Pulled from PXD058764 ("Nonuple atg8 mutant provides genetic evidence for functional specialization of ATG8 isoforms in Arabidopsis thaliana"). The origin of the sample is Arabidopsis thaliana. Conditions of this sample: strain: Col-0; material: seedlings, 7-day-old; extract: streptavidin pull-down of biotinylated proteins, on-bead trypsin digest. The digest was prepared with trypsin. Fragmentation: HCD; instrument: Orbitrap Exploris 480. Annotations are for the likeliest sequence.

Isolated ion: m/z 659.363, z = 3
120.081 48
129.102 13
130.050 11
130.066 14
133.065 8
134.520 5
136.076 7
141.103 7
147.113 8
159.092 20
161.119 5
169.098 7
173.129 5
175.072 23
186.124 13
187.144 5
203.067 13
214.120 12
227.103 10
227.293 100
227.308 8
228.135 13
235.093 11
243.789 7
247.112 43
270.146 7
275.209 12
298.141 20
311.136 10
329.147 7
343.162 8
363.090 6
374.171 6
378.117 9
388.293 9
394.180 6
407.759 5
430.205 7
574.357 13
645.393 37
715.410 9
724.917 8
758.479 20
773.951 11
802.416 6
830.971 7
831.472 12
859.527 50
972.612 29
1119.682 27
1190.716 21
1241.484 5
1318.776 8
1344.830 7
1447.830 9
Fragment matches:
m/z 147.113: y1
m/z 275.209: y2
m/z 388.293: y3
m/z 574.357: y5
m/z 645.393: y6
m/z 758.479: y7
m/z 859.527: y8
m/z 972.612: y9
m/z 1119.682: y10
m/z 1190.716: y11
m/z 1318.776: y12
m/z 1447.830: y13
m/z 773.951: y14^2+
m/z 830.971: y15^2+
m/z 203.067: b2
m/z 129.102: y1-H2O
m/z 715.410: y13-H2O^2+
m/z 298.141: b3-H2O
m/z 175.072: a2
m/z 186.124: internal NV-CO
m/z 214.120: internal NV
m/z 228.135: internal IN
m/z 311.136: internal EQA-H2O
m/z 329.147: internal EQA
m/z 343.162: internal NVE
m/z 120.081: Imm-F
m/z 831.472: y15^2+ 13C
Sequences that fit:
* DSINVEQAFLTIAGEIKK: 99%
Modified residues: none | Molecular formula: C88H146N22O29 | Share of listed intensity explained: 58% | Bond coverage: 15 of 17 | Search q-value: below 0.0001 | Protein's organism: Arabidopsis thaliana | Measured neutral mass: 1975.067 Da | Residues the ladder does not order: D1-S2, G14-E15